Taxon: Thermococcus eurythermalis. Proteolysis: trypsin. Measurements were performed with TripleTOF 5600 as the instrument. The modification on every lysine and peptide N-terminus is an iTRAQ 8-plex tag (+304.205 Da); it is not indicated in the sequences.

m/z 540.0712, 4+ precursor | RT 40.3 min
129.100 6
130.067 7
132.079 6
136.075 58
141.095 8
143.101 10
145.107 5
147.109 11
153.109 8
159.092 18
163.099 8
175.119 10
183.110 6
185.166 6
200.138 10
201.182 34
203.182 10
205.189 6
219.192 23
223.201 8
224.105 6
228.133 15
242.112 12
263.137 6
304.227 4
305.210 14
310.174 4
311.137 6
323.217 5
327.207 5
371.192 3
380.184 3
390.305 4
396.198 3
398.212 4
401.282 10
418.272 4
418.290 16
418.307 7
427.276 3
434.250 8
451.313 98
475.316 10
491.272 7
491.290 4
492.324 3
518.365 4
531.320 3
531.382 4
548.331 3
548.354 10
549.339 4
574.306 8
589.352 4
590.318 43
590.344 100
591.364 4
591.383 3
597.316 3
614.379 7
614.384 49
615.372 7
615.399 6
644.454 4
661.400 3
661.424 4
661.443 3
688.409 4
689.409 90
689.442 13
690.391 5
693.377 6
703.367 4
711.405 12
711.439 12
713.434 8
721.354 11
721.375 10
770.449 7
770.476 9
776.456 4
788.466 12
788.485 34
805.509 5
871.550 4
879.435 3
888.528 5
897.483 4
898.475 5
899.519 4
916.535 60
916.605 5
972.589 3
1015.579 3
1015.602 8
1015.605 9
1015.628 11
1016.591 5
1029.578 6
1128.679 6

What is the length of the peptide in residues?
Its length is 15 residues.

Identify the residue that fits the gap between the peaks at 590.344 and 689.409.
It works out to 99.065, which fits valine (V) (residue mass 99.068).

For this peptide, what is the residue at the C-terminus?
The residue is lysine (K).

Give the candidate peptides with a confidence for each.
LGDVVQVIGTTGVYK - 0.99

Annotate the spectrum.
451.313: y1, 614.379: y2, 713.434: y3, 770.476: y4, 1029.578: y7, 418.290: b1, 475.316: b2, 590.344: b3, 689.409: b4, 788.485: b5, 916.535: b6, 1015.605: b7, 1128.679: b8, 899.519: b6-NH3, 390.305: a1, 200.138: internal VQ-CO, 228.133: internal VQ, 263.137: internal VY, 371.192: internal GDVV, 136.075: Y immonium, 305.210: intact tag

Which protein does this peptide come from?
IFT52 GIFT domain-containing protein (TEU_09575, A0A097QVQ7), residues 277 to 291.

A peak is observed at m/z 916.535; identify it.
Identity of m/z 916.535: b6 - the first 6 residues (LGDVVQ), charge 1+.

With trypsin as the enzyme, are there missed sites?
No site was missed.